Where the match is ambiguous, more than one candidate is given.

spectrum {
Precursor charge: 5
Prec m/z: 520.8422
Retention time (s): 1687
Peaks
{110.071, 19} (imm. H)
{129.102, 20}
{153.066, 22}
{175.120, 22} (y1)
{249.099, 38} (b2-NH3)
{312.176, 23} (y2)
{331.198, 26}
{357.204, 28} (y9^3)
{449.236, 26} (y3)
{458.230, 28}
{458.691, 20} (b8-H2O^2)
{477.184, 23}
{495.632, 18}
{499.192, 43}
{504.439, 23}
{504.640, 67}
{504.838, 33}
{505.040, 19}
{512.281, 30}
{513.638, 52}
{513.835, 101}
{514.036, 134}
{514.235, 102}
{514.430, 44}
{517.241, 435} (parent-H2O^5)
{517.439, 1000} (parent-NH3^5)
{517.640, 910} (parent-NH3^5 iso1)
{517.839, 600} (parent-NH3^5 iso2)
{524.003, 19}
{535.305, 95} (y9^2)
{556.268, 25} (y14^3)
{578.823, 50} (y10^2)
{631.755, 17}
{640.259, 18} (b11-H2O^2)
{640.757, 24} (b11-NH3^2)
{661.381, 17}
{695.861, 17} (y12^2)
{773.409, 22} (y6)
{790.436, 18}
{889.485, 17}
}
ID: QHNESSHNFESM[Oxidation]SPAKPVQHHR (0.90)
Calculated mass: 2599.1735 Da
Precursor mass error: +0.4 ppm
Explained intensity: 79%
Bond coverage: 8 of 21
Protein's organism: Homo sapiens
Observed mass: 2599.175 Da
Residues the ladder does not order: Q1-N8, F9-E10, S11-M12, P14-K16, P17-Q19

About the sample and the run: The biological material was derived from Homo sapiens. The digesting enzyme was trypsin. The spectra were recorded with HCD fragmentation.